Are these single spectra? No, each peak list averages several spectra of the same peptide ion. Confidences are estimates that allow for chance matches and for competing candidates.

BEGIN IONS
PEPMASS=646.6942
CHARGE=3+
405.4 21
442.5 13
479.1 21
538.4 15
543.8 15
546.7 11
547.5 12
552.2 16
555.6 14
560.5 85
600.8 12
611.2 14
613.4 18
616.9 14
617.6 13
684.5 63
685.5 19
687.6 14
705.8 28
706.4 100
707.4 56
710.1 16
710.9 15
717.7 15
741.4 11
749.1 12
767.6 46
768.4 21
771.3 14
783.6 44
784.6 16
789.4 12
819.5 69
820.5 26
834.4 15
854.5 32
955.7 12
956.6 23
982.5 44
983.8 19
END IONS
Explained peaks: y3+ +MVR at 405.4 | y6+ +GEN[+0.9840] at 706.4 | y7+ +L at 819.5 | y8+ +H at 956.6 | y8++ at 479.1 | y13++ at 749.1 | b2+ +[+229.1629]-LV at 442.5 | b3+ +L at 555.6 | b4+ +E at 684.5 | b5+ +V at 783.6 | b6+ +A at 854.5 | b7+ +Q at 982.5 | b8++ +H at 560.5 | b9++ +L at 616.9 | b11++ +GE at 710.1 | b12++ +N[+0.9840] at 767.6 | b4+ isotope at 685.5 | y6+ isotope at 707.4 | b5+ isotope at 784.6 | y7+ isotope at 820.5
Suggested sequence: [+229.1629]-LVLEVAQHLGEN[+0.9840]MVR (firm)
Molecular formula: C82[13C]4H145N22[15N]O25S
Monoisotopic mass: 1937.0607 Da
Order not shown by the fragments: L1-V2, G10-E11, M13-R15

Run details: The sample originates from Zea mays. Fragmentation: CID. MS2 resolution: low (0.5 m/z tolerance).